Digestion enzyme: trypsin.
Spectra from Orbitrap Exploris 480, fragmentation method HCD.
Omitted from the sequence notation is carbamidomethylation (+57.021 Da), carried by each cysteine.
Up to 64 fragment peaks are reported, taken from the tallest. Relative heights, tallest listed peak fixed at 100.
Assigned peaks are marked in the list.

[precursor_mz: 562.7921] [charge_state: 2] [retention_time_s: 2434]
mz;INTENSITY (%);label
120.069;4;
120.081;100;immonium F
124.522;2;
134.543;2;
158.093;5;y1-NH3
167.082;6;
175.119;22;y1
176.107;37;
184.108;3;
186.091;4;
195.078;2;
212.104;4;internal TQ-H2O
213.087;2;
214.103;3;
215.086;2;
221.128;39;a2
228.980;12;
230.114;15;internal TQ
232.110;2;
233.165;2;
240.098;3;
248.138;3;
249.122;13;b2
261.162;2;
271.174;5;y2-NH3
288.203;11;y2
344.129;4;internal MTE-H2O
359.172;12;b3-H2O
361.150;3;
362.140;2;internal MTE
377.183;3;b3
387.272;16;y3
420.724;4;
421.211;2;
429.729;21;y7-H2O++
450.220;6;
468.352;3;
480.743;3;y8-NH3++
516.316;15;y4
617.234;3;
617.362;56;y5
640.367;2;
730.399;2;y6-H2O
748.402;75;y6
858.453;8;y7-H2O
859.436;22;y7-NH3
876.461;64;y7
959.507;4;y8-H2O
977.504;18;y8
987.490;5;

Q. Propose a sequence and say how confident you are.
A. FTQMTEVLR
P(correct): 0.99
Also possible: none found

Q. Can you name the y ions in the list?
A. y1, y2, y3, y4, y5, y6, y7 and y8.

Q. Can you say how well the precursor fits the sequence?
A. The error is +0.1 ppm relative to the theoretical m/z of 562.7921.

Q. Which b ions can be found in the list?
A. b2 and b3.